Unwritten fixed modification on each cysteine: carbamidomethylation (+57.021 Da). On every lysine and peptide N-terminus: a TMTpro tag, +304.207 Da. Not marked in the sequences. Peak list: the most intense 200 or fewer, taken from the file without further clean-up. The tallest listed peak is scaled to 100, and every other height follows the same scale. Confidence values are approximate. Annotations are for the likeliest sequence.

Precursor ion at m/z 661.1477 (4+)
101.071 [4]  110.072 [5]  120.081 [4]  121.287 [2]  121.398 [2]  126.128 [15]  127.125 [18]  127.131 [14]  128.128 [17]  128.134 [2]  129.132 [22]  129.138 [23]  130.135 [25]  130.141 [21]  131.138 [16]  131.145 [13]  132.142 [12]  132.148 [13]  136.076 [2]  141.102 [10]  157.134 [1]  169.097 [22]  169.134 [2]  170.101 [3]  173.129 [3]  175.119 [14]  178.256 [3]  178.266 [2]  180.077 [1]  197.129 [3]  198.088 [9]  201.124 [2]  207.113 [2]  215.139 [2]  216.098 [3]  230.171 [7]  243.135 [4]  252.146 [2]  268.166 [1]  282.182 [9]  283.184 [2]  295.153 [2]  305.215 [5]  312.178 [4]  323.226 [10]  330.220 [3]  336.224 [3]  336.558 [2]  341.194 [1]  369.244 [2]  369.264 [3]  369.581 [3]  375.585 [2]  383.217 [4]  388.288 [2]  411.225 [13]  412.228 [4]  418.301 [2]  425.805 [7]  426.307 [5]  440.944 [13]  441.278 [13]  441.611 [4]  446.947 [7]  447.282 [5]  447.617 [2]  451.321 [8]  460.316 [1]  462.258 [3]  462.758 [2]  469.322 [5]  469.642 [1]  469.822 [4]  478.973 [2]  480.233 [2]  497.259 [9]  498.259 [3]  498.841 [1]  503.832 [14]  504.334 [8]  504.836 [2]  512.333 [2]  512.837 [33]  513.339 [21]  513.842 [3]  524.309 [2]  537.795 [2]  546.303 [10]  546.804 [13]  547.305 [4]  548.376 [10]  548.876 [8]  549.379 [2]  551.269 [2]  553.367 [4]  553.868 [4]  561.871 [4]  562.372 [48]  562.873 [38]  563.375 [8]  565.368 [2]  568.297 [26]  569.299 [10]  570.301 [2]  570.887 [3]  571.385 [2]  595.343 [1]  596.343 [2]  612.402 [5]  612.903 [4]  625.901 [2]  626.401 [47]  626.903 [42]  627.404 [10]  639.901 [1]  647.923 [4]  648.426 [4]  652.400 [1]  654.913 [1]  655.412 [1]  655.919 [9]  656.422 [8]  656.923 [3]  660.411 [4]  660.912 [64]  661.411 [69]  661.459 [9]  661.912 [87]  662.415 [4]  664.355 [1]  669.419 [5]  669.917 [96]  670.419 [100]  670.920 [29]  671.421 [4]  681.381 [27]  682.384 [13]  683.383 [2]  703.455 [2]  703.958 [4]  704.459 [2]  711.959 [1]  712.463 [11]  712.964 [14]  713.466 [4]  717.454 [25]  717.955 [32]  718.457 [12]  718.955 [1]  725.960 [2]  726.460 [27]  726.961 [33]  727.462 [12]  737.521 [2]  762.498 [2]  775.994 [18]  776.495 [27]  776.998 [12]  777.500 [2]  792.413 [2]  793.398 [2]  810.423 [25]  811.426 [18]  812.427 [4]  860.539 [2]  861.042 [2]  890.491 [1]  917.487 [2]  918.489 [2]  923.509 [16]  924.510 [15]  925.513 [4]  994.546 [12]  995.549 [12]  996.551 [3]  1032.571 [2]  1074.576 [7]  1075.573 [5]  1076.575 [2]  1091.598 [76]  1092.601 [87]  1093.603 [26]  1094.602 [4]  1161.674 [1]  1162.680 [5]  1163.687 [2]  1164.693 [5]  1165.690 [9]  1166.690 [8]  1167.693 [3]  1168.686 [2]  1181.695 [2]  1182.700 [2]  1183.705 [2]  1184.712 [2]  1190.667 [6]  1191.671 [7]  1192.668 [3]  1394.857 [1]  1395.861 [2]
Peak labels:
| m/z | ion |
|---|---|
| 175.119 | y1 |
| 312.178 | y2 |
| 383.217 | y3 |
| 497.259 | y4 |
| 568.297 | y5 |
| 681.381 | y6 |
| 341.194 | y6^2+ |
| 810.423 | y7 |
| 923.509 | y8 |
| 462.258 | y8^2+ |
| 994.546 | y9 |
| 1091.598 | y10 |
| 546.303 | y10^2+ |
| 1190.667 | y11 |
| 737.521 | b1 |
| 369.264 | b1^2+ |
| 425.805 | b2^2+ |
| 469.322 | b3^2+ |
| 512.837 | b4^2+ |
| 562.372 | b5^2+ |
| 626.401 | b6^2+ |
| 669.917 | b7^2+ |
| 726.460 | b8^2+ |
| 775.994 | b9^2+ |
| 295.153 | y2-NH3 |
| 480.233 | y4-NH3 |
| 551.269 | y5-NH3 |
| 664.355 | y6-NH3 |
| 792.413 | y7-H2O |
| 793.398 | y7-NH3 |
| 1074.576 | y10-NH3 |
| 537.795 | y10-NH3^2+ |
| 460.316 | b3-H2O^2+ |
| 503.832 | b4-H2O^2+ |
| 553.367 | b5-H2O^2+ |
| 717.454 | b8-H2O^2+ |
| 141.102 | internal-PA-CO |
| 169.097 | internal-PA |
| 169.134 | internal-VP-CO |
| 173.129 | internal-IS-CO |
| 197.129 | internal-VP |
| 198.088 | internal-QS-H2O |
| 201.124 | internal-IS |
| 215.139 | internal-LE-CO |
| 216.098 | internal-QS |
| 243.135 | internal-LE |
| 268.166 | internal-VPA |
| 282.182 | internal-PAL |
| 411.225 | internal-PALE |
| 524.309 | internal-PALEI |
| 595.343 | internal-PALEIA |
| 101.071 | imm(Q) |
| 110.072 | imm(H) |
| 305.215 | whole tag |
| 126.128 | tag reporter |
| 127.125 | tag reporter |
| 127.131 | tag reporter |
| 128.128 | tag reporter |
| 128.134 | tag reporter |
| 129.132 | tag reporter |
| 129.138 | tag reporter |
| 130.135 | tag reporter |
| 130.141 | tag reporter |
| 131.138 | tag reporter |
| 131.145 | tag reporter |
| 132.142 | tag reporter |
| 132.148 | tag reporter |
| 170.101 | internal-PA 13C |
| 283.184 | internal-PAL 13C |
| 412.228 | internal-PALE 13C |
| 426.307 | b2^2+ 13C |
| 462.758 | y8^2+ 13C |
| 469.822 | b3^2+ 13C |
| 498.259 | y4 13C |
| 504.334 | b4-H2O^2+ 13C |
| 504.836 | b4-H2O^2+ 13C2 |
| 513.339 | b4^2+ 13C |
| 513.842 | b4^2+ 13C2 |
| 546.804 | y10^2+ 13C |
| 547.305 | y10^2+ 13C2 |
| 553.868 | b5-H2O^2+ 13C |
| 562.873 | b5^2+ 13C |
| 563.375 | b5^2+ 13C2 |
| 569.299 | y5 13C |
| 570.301 | y5 13C2 |
| 626.903 | b6^2+ 13C |
| 627.404 | b6^2+ 13C2 |
| 670.419 | b7^2+ 13C |
| 670.920 | b7^2+ 13C2 |
| 671.421 | b7^2+ 13C3 |
| 682.384 | y6 13C |
| 683.383 | y6 13C2 |
| 717.955 | b8-H2O^2+ 13C |
| 718.457 | b8-H2O^2+ 13C2 |
| 718.955 | b8-H2O^2+ 13C3 |
| 726.961 | b8^2+ 13C |
| 727.462 | b8^2+ 13C2 |
| 776.495 | b9^2+ 13C |
| 776.998 | b9^2+ 13C2 |
| 777.500 | b9^2+ 13C3 |
| 811.426 | y7 13C |
| 812.427 | y7 13C2 |
| 924.510 | y8 13C |
| 925.513 | y8 13C2 |
| 995.549 | y9 13C |
| 996.551 | y9 13C2 |
| 1075.573 | y10-NH3 13C |
| 1076.575 | y10-NH3 13C2 |
| 1092.601 | y10 13C |
| 1093.603 | y10 13C2 |
| 1094.602 | y10 13C3 |
| 1191.671 | y11 13C |
| 1192.668 | y11 13C2 |
What it could be:
1) KISSVQSIVPALEIANAHR - 0.99
Molecular formula: C105[13C]14H203N29[15N]4O33
Calculated monoisotopic mass: 2640.5572 Da
Precursor error: +1.7 ppm
Explained intensity: 75%
Bond coverage: 18 of 18
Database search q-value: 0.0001
Source protein: 60 kDa heat shock protein, mitochondrial (Hspd1, P63038)
Neutral mass: 2640.562 Da

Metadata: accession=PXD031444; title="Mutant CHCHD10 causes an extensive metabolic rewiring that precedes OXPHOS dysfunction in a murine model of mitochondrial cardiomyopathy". The sample derives from Mus musculus. The sample was digested using trypsin. For these measurements the instrument was Orbitrap Fusion Lumos and fragmentation was done by HCD.